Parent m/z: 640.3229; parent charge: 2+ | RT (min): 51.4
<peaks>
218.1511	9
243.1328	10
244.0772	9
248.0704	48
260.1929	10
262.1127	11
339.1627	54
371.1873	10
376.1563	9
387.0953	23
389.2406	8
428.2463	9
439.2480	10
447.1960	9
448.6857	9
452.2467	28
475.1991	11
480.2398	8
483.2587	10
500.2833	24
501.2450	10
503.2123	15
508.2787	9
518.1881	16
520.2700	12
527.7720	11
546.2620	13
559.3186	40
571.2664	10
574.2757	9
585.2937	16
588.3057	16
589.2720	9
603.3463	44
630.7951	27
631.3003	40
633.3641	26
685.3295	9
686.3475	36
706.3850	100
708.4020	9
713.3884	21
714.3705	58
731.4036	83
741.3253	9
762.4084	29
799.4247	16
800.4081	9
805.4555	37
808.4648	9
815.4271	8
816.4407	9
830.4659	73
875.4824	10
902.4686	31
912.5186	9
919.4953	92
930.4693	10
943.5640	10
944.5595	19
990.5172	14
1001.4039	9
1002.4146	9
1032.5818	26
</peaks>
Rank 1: SC(+57.02)LNVFNNLAK
Estimated confidence: 99%
Modifications: carbamidomethylation on C2
Molecular formula: C55H90N16O17S
Calculated mass: 1278.6391 Da
Precursor error: -6.1 ppm
Matched intensity: 31%
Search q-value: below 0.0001
Protein match: Intermembrane lipid transfer protein VPS13C (VPS13C, Q709C8)
Peak labels: y6 (706.3850), y8 (919.4953), b2 (248.0704), y5 (559.3186), y7 (805.4555), y8-NH3 (902.4686), y9 (1032.5818), y10-NH3²⁺ (588.3057), b4 (475.1991), y4-NH3 (428.2463), y9-NH3²⁺ (508.2787), y2 (218.1511), b5 (574.2757)

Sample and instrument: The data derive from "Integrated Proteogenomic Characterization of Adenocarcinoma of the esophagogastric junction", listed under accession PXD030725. Taxonomy: Homo sapiens. Sample details: material: esophagogastric junction tissue. The proteins were cleaved with trypsin. The experiment used autoflex as its mass spectrometer.